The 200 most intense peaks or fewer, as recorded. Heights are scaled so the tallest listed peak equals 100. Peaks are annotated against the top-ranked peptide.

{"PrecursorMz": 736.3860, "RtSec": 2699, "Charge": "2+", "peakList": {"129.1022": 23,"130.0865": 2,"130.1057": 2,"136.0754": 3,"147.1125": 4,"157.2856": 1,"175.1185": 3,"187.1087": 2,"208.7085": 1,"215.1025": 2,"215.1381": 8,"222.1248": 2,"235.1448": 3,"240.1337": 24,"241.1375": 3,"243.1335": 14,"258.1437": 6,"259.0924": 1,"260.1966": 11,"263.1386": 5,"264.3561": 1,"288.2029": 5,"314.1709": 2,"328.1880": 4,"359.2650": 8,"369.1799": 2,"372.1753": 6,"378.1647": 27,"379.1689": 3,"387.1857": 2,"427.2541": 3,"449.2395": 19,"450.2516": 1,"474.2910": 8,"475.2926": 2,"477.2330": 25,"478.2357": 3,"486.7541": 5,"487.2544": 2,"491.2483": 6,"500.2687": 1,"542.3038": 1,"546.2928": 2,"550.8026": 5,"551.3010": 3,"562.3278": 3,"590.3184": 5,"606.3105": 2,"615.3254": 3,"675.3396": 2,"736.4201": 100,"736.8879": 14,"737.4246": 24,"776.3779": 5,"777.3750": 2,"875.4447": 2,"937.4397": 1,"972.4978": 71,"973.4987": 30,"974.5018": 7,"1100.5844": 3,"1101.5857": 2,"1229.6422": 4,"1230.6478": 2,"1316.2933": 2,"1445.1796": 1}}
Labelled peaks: y1 175.1185 | y2 288.2029 | y4 546.2928 | y5 675.3396 | y6 776.3779 | y7 875.4447 | y8 972.4978 | y8++ 486.7541 | y9 1100.5844 | y9++ 550.8026 | y10 1229.6422 | y10++ 615.3254 | b2 243.1335 | b3 372.1753 | b4 500.2687 | y10-H2O++ 606.3105 | a2 215.1381 | int. EEK 387.1857 | y8++ isotope 487.2544 | y9++ isotope 551.3010 | y6 isotope 777.3750 | y8 isotope 973.4987 | y8 2nd isotope 974.5018 | y9 isotope 1101.5857 | y10 isotope 1230.6478
Likeliest peptide: LEEKPVTEEELR
Chance of being right: 99%
Also possible: none
Modified residues: none
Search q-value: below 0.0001
Source protein: D-alanine aminotransferase (BATR1942_02460, A0ABN3Z7J8)
Position in protein: 219-230
Protein's organism: Bacillus atrophaeus
Measured neutral mass: 1470.757 Da
Order taken from the database: L1-E2

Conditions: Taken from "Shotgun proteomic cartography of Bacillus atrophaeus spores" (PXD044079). This sample is of Bacillus atrophaeus ATCC 9372 origin. The digesting enzyme was trypsin. Data were collected on Q Exactive HF.